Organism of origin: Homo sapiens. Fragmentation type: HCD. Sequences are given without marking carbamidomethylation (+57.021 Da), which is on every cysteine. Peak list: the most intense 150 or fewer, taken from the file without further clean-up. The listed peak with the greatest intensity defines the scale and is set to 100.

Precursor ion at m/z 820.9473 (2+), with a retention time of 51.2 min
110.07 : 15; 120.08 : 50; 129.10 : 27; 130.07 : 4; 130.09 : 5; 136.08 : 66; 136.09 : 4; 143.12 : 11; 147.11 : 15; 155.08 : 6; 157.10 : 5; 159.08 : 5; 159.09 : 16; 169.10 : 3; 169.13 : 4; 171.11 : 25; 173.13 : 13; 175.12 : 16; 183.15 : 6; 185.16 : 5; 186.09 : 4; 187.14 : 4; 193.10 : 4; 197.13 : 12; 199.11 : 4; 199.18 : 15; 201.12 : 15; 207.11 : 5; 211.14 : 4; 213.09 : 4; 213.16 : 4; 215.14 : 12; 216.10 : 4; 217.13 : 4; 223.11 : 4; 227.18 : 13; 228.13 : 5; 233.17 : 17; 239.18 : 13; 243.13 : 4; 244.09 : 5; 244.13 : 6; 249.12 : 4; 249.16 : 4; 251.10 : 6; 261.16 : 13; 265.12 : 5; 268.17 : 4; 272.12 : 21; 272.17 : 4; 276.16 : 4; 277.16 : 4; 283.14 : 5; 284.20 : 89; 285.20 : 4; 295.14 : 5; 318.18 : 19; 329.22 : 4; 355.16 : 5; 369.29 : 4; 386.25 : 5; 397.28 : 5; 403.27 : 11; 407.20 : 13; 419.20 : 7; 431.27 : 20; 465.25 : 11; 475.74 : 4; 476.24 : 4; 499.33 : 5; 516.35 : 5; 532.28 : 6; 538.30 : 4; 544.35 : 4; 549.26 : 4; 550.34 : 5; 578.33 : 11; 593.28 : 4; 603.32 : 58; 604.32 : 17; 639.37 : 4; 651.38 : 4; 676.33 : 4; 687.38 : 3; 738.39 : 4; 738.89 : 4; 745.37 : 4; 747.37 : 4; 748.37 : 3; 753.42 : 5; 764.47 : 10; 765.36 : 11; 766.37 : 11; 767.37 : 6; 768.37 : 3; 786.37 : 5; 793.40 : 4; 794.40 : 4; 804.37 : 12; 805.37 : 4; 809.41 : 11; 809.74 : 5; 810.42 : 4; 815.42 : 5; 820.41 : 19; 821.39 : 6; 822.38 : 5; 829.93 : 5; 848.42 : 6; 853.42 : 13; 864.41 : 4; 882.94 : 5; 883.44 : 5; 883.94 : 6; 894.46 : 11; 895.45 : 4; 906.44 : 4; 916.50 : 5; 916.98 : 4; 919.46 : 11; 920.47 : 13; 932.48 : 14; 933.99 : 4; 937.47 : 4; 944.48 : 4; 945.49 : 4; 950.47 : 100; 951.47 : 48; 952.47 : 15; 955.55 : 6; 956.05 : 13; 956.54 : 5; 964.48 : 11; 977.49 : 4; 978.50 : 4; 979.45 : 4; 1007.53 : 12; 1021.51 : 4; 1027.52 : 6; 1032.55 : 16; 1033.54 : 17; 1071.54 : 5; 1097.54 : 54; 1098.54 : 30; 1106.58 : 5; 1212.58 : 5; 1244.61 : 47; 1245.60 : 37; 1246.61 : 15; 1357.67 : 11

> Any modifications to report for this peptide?
None to report.

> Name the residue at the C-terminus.
Lysine, i.e. K.

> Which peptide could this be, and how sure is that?
GLLIFFPSYPVMEK (very high, 99%)

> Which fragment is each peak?
imm. F 120.08; y1-H2O 129.10; y1-NH3 130.09; imm. Y 136.08; a2 143.12; y1 147.11; internal PV-CO 169.13; b2 171.11; internal PV 197.13; internal LL-CO 199.18; internal SY-CO 223.11; internal LL 227.18; internal IF-CO 233.17; internal SY 251.10; internal IF 261.16; y2 276.16; b3 284.20; b3 isotope 285.20; internal FF 295.14; a4 369.29; b4 397.28; y3 407.20; y8++ 475.74; y8++ isotope 476.24; a5 516.35; b5 544.35; y5 603.32; y5 isotope 604.32; y7 853.42; y8 950.47; y8 isotope 951.47; y8 2nd isotope 952.47; y9 1097.54; y9 isotope 1098.54; y10 1244.61; y10 isotope 1245.60; y10 2nd isotope 1246.61

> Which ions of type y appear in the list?
y1, y2, y3, y5, y7, y8, y9 and y10.

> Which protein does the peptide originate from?
Regulator of telomere elongation helicase 1 (RTEL1, Q9NZ71), residues 555 to 568.

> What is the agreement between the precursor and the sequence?
Using the theoretical m/z of 820.9415, one obtains an error of +7.1 ppm.